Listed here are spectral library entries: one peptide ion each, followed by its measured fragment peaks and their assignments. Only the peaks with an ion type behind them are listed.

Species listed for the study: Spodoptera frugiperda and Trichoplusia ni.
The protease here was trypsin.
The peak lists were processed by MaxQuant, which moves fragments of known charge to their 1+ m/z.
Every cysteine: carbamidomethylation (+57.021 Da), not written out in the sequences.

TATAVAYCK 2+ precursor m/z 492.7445
883.436|10 "y8"
865.425|19 "y8-H2O"
812.398|95 "y7"
794.385|13 "y7-H2O"
711.350|56 "y6"
640.313|79 "y5"
541.244|83 "y4"
470.207|49 "y3"
426.235|5 "b5-H2O"
395.139|7 "internal AYC"
345.175|4 "b4"
343.198|11 "internal ATAV"
327.167|17 "b4-H2O"
324.101|8 "internal YC"
320.661|3 "y5^2"
307.144|60 "y2"
289.131|5 "y2-H2O"
274.140|13 "b3"
272.161|9 "internal TAV"
256.129|17 "b3-H2O"
173.092|71 "b2"
171.113|5 "internal AV"
155.082|6 "b2-H2O"
147.113|9 "y1"
145.097|100 "a2"
136.076|4 "immonium Y"
133.043|6 "immonium C(cam)"
130.086|3 "y1-NH3"
129.102|8 "y1-H2O"
Probability correct: 0.99

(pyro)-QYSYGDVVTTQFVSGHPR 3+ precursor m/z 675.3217
1499.776|23 "y14"
1129.576|90 "y10"
1028.541|31 "y9"
927.484|52 "y8"
799.422|87 "y7"
664.367|13 "y12^2"
652.353|57 "y6"
614.834|12 "y11^2"
553.283|74 "y5"
466.255|17 "y4"
362.137|10 "b3"
336.123|14 "internal YGD"
272.172|33 "y2"
272.126|19 "internal GDV"
247.108|12 "a2"
175.120|11 "y1"
136.076|100 "immonium Y"
120.080|8 "immonium F"
Probability correct: 0.99

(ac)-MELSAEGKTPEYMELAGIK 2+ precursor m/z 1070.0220
1565.763|18 "y14"
1436.742|29 "y13"
1251.619|26 "y11"
1150.580|100 "y10"
556.246|27 "b5-H2O"
485.204|17 "b4-H2O"
416.187|29 "b3"
388.257|18 "y4"
303.101|86 "b2"
261.089|19 "internal ME"
174.058|25 "b1"
147.114|13 "y1"
129.102|15 "y1-H2O"
Probability correct: 0.99

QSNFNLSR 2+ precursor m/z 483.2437
837.424|64 "y7"
750.391|100 "y6"
733.360|12 "y6-NH3"
636.349|62 "y5"
489.279|93 "y4"
472.251|16 "y4-NH3"
460.183|9 "b4-NH3"
375.235|49 "y3"
313.115|37 "b3-NH3"
262.151|46 "y2"
262.119|10 "internal NF"
216.098|8 "b2"
199.072|17 "b2-NH3"
198.088|21 "b2-H2O"
188.103|10 "a2"
175.119|27 "y1"
120.081|20 "immonium F"
Probability correct: 0.99